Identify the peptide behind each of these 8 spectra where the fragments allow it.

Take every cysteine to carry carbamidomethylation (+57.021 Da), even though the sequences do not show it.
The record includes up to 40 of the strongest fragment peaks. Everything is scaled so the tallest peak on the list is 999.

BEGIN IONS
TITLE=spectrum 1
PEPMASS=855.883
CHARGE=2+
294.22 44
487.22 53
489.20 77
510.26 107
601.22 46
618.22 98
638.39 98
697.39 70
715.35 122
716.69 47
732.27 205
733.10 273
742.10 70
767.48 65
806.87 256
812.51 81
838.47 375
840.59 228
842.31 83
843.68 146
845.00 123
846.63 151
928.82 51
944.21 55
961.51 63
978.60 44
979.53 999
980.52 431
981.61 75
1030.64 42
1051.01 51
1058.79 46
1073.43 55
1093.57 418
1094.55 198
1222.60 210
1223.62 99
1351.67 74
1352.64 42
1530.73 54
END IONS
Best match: MDLEENPDEQSEIR[Label:13C(6)] (confident, 99%)
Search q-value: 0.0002 | Protein match: Zinc finger and BTB domain-containing protein 1 (ZBTB1, Q9Y2K1) | Taxon: Homo sapiens
Marked peaks: 294.22 y2; 489.20 b4; 510.26 y4; 601.22 b5-NH3; 618.22 b5; 638.39 y5; 715.35 b6-NH3; 732.27 b6; 733.10 y12++; 767.48 y6; 846.63 precursor-H2O++; 961.51 y8-H2O; 979.53 y8; 980.52 y8 13C; 1073.43 b9; 1093.57 y9; 1094.55 y9 13C; 1222.60 y10; 1223.62 y10 13C; 1351.67 y11; 1352.64 y11 13C; 1530.73 b13

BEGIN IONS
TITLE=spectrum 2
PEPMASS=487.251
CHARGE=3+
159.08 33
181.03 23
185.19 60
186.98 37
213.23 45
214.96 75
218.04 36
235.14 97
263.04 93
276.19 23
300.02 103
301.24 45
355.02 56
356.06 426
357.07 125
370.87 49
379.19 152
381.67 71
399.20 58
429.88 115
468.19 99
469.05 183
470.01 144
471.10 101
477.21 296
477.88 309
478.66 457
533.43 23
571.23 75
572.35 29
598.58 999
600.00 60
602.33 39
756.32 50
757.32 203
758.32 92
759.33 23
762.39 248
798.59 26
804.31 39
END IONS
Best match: unidentified

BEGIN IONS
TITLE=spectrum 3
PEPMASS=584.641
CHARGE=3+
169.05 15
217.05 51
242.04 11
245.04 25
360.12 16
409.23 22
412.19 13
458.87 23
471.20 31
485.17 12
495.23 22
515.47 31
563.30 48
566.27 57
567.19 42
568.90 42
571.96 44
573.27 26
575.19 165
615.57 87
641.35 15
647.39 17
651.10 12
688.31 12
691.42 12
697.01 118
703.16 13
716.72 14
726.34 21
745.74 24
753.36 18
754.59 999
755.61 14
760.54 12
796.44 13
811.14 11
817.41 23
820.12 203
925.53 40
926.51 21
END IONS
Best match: IMDYSLLVGIHDVDR[Label:13C(6)] (confident, 99%)
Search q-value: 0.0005 | Protein match: Phosphatidylinositol 5-phosphate 4-kinase type-2 beta (PIP4K2B, P78356) | Taxon: Homo sapiens
Marked peaks: 217.05 a2; 245.04 b2; 409.23 y7++; 458.87 y8++; 495.23 a4; 515.47 y9++; 571.96 y10++; 615.57 y11++; 697.01 y12++; 754.59 y13++; 817.41 y7; 820.12 y14++

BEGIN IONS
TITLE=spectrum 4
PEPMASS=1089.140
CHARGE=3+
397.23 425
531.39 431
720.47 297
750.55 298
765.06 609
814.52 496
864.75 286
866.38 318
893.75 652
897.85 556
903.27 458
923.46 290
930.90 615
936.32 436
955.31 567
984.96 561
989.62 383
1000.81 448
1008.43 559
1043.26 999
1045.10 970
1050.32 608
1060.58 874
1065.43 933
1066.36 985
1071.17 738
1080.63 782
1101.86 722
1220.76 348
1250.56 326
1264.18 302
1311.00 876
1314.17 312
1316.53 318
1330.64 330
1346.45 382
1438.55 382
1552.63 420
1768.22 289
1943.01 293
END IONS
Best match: not identified

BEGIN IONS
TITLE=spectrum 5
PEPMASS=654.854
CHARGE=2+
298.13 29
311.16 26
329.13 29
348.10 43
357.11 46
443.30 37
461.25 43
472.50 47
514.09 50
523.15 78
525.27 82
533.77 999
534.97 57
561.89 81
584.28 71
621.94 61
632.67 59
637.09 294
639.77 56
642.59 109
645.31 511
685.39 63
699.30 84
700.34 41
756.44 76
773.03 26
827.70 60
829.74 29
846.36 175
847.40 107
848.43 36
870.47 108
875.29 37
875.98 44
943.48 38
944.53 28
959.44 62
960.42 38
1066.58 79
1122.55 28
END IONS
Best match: ELPVNAQNYVR[Label:13C(6)] (confident, 99%)
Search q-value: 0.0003 | Protein match: Adenylosuccinate synthetase isozyme 2 (ADSS2, P30520) | Taxon: Homo sapiens
Marked peaks: 443.30 y3; 525.27 a5 or y9-NH3++; 533.77 y9++; 685.39 y5; 756.44 y6; 870.47 y7; 1066.58 y9

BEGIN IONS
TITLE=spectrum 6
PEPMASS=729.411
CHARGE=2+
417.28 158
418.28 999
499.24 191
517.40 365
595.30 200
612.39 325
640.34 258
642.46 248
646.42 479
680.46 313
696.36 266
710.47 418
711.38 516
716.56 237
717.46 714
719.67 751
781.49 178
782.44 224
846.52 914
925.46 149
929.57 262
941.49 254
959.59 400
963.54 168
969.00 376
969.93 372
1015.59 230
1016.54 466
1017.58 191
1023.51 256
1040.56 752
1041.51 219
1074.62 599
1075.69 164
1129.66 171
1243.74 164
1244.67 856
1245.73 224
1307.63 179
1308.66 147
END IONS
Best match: NVGLDIEAEVPAVK[Label:2H(4)] (confident, 99%)
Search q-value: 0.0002 | Protein match: T-complex protein 1 subunit theta (CCT8, P50990) | Taxon: Homo sapiens
Marked peaks: 418.28 y4; 499.24 b5; 517.40 y5; 595.30 b6-NH3; 612.39 b6; 646.42 y6; 717.46 y7; 846.52 y8; 941.49 b9; 959.59 y9; 1023.51 b10-NH3; 1040.56 b10; 1041.51 b10 13C; 1074.62 y10; 1075.69 y10 13C; 1244.67 y12; 1245.73 y12 13C; 1307.63 b13; 1308.66 b13 13C

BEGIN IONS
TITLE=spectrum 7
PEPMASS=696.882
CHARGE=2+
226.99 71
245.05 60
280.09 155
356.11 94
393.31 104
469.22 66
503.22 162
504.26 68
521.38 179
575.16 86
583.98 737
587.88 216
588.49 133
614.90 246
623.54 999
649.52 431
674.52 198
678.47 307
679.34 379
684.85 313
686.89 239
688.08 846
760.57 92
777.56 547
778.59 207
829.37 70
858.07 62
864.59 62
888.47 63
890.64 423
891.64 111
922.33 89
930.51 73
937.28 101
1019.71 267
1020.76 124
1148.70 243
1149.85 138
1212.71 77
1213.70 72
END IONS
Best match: FPEEIQQQIVR[Label:13C(6)] (confident, 99%)
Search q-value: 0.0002 | Protein match: AP-3 complex subunit sigma-2 (AP3S2, P59780) | Taxon: Homo sapiens
Marked peaks: 245.05 b2; 280.09 y2; 356.11 b3-H2O; 393.31 y3; 503.22 b4; 504.26 b4 13C; 521.38 y4; 575.16 y9++; 623.54 y10++; 649.52 y5; 688.08 precursor-H2O++; 760.57 y6-NH3; 777.56 y6; 778.59 y6 13C; 890.64 y7; 891.64 y7 13C; 1019.71 y8; 1020.76 y8 13C; 1148.70 y9; 1149.85 y9 13C; 1212.71 b10; 1213.70 b10 13C

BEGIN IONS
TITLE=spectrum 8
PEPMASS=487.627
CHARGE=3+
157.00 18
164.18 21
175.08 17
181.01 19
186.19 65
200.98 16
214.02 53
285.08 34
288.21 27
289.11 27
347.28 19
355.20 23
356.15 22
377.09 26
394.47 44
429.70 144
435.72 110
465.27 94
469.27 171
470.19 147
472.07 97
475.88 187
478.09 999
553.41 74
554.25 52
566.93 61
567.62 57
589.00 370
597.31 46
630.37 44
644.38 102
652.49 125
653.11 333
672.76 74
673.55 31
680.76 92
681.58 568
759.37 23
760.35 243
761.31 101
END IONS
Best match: VGQAVDVVGQAGK[Label:2H(4)]PK[Label:2H(4)] (possible, 60%)
Marked peaks: 157.00 b2; 285.08 b3; 435.72 y13+++; 589.00 y12++; 644.38 y13-NH3++ or y13-H2O++; 653.11 y13++; 681.58 y14++

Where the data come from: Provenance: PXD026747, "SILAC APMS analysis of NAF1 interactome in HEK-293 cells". Origin (species): Homo sapiens. Affinity purification of GFP-tagged H/ACA RNP proteins (NAF1, NHP2, GAR1) from inducible HEK293 cells with SILAC labelling against control cells without the tagged protein. The aim is to map the interactome and the assembly intermediates of box H/ACA RNPs. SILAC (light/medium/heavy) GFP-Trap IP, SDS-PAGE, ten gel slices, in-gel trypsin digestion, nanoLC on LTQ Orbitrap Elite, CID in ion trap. The enzyme used for digestion was trypsin. For these measurements the instrument was LTQ Orbitrap Elite. Expect fragment mass errors of up to 0.5 m/z.